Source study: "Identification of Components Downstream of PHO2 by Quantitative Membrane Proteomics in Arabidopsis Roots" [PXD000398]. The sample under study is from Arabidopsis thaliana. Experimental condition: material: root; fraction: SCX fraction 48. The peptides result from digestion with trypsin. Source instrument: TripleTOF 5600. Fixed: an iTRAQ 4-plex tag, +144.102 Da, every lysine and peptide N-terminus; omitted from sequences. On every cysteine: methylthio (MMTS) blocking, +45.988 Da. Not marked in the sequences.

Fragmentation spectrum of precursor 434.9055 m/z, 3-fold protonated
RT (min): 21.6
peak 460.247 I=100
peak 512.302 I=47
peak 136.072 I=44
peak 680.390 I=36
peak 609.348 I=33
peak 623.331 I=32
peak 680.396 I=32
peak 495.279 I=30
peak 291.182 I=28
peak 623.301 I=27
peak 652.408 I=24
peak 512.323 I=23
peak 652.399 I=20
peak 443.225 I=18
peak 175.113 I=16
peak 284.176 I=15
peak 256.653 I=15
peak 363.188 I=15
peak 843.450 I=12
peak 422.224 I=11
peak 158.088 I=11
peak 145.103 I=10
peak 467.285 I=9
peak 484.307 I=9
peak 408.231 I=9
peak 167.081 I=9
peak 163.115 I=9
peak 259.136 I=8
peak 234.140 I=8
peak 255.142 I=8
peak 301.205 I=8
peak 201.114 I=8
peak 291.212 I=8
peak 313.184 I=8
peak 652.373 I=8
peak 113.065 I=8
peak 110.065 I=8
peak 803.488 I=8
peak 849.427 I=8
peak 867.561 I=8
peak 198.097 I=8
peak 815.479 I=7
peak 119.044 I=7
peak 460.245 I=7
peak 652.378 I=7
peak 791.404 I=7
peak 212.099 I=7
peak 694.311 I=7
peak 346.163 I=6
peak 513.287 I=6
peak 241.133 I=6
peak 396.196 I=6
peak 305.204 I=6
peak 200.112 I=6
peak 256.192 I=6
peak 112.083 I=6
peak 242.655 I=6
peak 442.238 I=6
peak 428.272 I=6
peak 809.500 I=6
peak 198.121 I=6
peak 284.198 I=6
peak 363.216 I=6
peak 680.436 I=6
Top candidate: RPNPAYPSTR
Probability correct: 0.99
Modifications: only the fixed ones
Precursor mass error: -1.2 ppm
Matched intensity: 52%
Bond coverage: 6 of 9
Order taken from the database: P2-N3, S8-R10
Annotation:
imm. Y: 136.072
y1-NH3: 158.088
b3^2: 256.653
y2-NH3: 259.136
b1: 301.205
y3-NH3: 346.163
y3: 363.188
y7^2: 396.196
b6^2: 422.224
y4-H2O: 442.238
y4-NH3: 443.225
y4: 460.247
a3: 484.307
b3-NH3: 495.279
b3: 512.302
b4: 609.348
y5: 623.301
a5: 652.399
b5: 680.396
y7: 791.404
b6: 843.450